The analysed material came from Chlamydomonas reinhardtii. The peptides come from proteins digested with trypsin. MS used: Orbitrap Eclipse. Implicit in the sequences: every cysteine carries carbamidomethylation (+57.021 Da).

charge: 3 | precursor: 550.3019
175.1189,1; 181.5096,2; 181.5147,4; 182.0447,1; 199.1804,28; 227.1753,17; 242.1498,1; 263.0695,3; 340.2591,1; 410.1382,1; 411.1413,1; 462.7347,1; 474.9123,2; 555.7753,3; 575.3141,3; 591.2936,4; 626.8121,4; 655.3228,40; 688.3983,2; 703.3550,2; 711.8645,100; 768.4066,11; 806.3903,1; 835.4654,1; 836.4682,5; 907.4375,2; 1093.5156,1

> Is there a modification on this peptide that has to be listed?
No reportable modification.

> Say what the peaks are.
175.1189 y1+ +R
462.7347 y7++
555.7753 y8++ +W
591.2936 y9++ +A
626.8121 y10++ +A
655.3228 y11++ +G
711.8645 y12++ +L
474.9123 y12+++
768.4066 y13++ +L
227.1753 b2+ +LL
340.2591 b3+ +L
806.3903 y6-NH3+
907.4375 y7-NH3+
1093.5156 y8-NH3+
703.3550 y12-NH3++
199.1804 a2+
242.1498 LGA internal

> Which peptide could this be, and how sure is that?
LLLGAAWTTYNNRR - 99%